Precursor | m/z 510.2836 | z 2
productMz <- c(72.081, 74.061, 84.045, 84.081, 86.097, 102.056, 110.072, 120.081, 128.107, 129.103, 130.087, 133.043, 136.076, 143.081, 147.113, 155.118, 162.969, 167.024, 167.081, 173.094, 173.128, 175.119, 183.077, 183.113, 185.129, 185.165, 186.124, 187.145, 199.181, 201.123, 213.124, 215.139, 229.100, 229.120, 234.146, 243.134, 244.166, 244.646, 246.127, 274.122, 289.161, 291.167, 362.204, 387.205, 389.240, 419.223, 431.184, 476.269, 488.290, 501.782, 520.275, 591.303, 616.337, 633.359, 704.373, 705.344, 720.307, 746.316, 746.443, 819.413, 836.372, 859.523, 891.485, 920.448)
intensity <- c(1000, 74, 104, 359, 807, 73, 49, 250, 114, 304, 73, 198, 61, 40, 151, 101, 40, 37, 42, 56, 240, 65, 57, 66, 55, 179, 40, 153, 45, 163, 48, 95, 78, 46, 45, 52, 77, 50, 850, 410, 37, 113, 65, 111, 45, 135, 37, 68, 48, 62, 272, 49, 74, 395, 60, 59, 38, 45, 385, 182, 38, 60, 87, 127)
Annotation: {"a2": 246.127, "L/I immonium": 86.097, "b2": 274.122, "y7": 633.359, "y8": 746.443, "K-17 immonium": 84.081, "y1-18": 129.103, "y6": 520.275, "a1": 133.043, "internal IT-28": 187.145, "y1": 147.113, "y5": 419.223, "y3": 291.167, "b3": 387.205, "internal IT": 215.139, "y7-17": 616.337, "T immonium": 74.061, "y1-17": 130.087, "y4": 362.204, "y9": 859.523, "y2": 234.146}
Leading candidate: C[Carbamidomethyl]LIITGAGSK (confidence 0.99)
Modifications: carbamidomethylation on C1
Calculated mass: 1018.5481 Da
Error: +4.4 ppm
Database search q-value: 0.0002
Another precursor seems to contribute: VTDLDSLEK (2+, m/z 510.27): b2 201.123, y3 389.240, y4 476.269, y5 591.303, y7 819.413

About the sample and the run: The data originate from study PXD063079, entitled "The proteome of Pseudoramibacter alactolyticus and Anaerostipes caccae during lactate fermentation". Organisms in this study: Anaerostipes caccae and Pseudoramibacter alactolyticus. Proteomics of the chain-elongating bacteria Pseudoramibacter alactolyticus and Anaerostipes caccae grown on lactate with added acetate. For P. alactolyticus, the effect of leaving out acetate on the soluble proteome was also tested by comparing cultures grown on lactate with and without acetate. Digestion protease: trypsin. The spectra come from Q Exactive, and fragmentation was by HCD.